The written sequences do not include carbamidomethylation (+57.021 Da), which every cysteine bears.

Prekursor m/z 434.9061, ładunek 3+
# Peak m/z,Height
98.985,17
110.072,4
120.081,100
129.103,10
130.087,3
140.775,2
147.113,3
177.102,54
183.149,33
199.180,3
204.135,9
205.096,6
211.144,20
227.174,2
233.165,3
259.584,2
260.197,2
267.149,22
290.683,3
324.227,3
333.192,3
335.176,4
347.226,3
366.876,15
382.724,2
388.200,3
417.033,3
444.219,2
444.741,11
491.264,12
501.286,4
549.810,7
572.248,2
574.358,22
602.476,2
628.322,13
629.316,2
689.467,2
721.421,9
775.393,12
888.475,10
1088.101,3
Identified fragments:
110.072 → immonium H
120.081 → immonium F
129.103 → y1-H2O
130.087 → y1-NH3
147.113 → y1
177.102 → a2
183.149 → int PI-CO
199.180 → int II-CO
204.135 → y2
205.096 → b2
211.144 → int PI
227.174 → int II
324.227 → int PII
335.176 → y3
366.876 → y10+++
388.200 → y7++
444.741 → y8++
491.264 → y5
501.286 → y9++
549.810 → y10++
628.322 → y6
775.393 → y7
888.475 → y8
Match: GFPIIFHGVMGK (99%)
Explained intensity: 76%; Organism: Homo sapiens; Precursor neutral mass: 1301.696 Da

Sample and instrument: The analysed material came from Homo sapiens. Recorded for this sample: run type: fraction series; strain: Hep3B; material: cells; health: hepatocellular carcinoma; method: Q Exactive, data-dependent LC-MS/MS; fraction: fraction 21. Peptide fragmentation: HCD.